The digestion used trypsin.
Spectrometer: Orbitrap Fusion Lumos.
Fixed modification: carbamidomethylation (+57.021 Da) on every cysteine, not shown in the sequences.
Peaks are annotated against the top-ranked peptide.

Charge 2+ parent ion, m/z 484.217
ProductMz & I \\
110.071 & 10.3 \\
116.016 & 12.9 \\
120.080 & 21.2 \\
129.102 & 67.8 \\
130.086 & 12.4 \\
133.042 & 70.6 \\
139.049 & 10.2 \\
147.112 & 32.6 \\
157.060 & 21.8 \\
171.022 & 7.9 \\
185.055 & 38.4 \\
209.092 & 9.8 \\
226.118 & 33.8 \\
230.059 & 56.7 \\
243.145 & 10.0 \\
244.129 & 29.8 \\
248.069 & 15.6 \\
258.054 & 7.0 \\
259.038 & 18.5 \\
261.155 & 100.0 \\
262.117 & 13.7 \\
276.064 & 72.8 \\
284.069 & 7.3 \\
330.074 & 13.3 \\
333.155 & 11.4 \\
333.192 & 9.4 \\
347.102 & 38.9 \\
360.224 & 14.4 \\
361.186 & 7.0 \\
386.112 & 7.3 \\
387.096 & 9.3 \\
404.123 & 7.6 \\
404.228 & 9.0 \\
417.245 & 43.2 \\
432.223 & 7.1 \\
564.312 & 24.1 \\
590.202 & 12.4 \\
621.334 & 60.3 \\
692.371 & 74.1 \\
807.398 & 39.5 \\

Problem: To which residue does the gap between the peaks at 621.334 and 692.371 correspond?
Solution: Taking the difference yields 71.037, in agreement with alanine (A), residue mass 71.037.

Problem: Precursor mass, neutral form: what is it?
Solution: With 1.00728 as the proton mass, (m/z − 1.00728) × 2 = 966.419 Da.

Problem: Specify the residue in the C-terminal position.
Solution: Lysine [K].

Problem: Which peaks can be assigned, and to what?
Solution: 147.112 = y1 +K | 261.155 = y2 +N | 360.224 = y3 +V | 417.245 = y4 +G | 564.312 = y5 +F | 621.334 = y6 +G | 692.371 = y7 +A | 807.398 = y8 +D | 276.064 = b2 +CD | 347.102 = b3 +A | 404.123 = b4 +G | 129.102 = y1-H2O | 130.086 = y1-NH3 | 243.145 = y2-H2O | 244.129 = y2-NH3 | 258.054 = b2-H2O | 386.112 = b4-H2O | 590.202 = b6-H2O | 133.042 = a1 | 248.069 = a2 | 262.117 = internal GFG | 333.155 = internal AGFG | 361.186 = internal GFGV | 120.080 = imm. F

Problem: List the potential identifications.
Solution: CDAGFGVNK
P(correct): 99%

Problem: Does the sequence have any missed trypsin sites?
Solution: Count: 0.

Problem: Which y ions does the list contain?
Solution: y1, y2, y3, y4, y5, y6, y7 and y8.

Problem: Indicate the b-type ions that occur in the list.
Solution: b2, b3 and b4.